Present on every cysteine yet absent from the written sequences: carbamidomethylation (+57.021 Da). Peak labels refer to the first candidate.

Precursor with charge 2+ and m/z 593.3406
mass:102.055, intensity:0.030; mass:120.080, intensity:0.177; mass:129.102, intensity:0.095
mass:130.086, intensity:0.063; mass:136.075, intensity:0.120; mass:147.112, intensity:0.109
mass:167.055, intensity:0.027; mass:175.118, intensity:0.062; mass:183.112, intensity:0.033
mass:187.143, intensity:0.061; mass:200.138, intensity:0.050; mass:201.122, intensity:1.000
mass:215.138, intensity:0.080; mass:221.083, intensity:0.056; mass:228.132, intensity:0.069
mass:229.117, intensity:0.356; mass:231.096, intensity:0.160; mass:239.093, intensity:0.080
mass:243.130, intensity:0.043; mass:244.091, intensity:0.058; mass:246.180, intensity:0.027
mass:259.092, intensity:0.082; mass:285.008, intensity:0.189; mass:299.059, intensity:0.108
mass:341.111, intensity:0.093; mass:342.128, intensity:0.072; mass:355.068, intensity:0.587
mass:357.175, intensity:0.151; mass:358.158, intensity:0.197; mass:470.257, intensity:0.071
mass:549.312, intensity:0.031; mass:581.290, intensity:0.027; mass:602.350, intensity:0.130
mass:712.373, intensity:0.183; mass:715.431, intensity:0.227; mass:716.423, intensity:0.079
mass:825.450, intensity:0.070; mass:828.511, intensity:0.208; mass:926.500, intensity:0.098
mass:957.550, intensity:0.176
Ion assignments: 147.112: y1; 246.180: y2; 602.350: y5; 715.431: y6; 828.511: y7; 957.550: y8; 229.117: b2; 358.158: b3; 129.102: y1-H2O; 130.086: y1-NH3; 201.122: a2; 200.138: internal-IN-CO; 215.138: internal-LE-CO; 228.132: internal-IN; 243.130: internal-LE; 244.091: internal-NE; 357.175: internal-INE; 470.257: internal-EIIN; 102.055: immonium E
Rank 1: DLEIINELVK (0.99)
Calculated mass: 1184.6653 Da; Precursor mass error: +1.2 ppm; Matched intensity: 57%; Backbone bonds with an ion: 6 of 9; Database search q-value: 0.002

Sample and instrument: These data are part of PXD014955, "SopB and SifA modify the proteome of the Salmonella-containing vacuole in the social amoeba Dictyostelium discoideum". The study's record names Dictyostelium discoideum and Salmonella enterica subsp. enterica serovar Typhimurium str. 14028S. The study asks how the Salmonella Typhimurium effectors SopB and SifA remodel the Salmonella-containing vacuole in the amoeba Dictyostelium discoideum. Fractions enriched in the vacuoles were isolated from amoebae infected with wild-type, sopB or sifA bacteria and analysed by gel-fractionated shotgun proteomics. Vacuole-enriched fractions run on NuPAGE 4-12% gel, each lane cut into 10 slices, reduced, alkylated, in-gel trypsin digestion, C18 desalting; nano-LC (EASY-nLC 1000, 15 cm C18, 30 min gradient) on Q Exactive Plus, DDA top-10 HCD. Sample details: fraction: gel slice 6. The proteins were cleaved with trypsin. Fragmentation was carried out by HCD.